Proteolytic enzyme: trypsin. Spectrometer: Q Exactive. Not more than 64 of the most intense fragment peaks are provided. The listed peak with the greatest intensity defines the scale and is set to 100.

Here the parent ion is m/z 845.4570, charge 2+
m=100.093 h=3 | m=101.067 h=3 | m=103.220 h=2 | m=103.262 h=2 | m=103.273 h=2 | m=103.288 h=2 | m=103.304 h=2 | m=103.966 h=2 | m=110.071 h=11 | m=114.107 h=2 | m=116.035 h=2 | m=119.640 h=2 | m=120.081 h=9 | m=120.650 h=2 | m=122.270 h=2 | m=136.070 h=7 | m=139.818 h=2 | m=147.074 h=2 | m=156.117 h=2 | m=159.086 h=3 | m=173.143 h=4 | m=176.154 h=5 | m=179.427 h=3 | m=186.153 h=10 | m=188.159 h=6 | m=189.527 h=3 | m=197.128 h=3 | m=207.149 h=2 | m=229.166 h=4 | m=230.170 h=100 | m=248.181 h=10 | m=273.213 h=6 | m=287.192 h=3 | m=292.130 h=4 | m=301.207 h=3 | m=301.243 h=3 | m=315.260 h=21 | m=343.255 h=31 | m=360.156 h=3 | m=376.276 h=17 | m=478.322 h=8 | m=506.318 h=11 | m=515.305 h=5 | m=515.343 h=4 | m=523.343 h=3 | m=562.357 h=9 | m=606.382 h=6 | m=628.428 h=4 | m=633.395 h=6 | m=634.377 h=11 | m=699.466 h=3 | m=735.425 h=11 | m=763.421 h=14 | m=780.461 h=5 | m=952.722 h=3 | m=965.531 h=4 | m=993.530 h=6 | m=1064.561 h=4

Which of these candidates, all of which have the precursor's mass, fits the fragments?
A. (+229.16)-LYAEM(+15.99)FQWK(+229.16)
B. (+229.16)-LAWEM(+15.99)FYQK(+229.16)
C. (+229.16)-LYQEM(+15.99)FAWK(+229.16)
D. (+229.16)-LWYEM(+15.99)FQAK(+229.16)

C

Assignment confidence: near certain, 99%
Ion assignments: 120.081 imm(F) | 230.170 intact tag | 315.260 a(1) | 343.255 b(1) | 376.276 y(1) | 478.322 a(2) | 506.318 b(2) | 562.357 y(2) | 606.382 a(3) | 633.395 y(3) | 634.377 b(3) | 735.425 a(4) | 763.421 b(4) | 780.461 y(4) | 993.530 b(6)-CH4SO | 1064.561 b(7)-CH4SO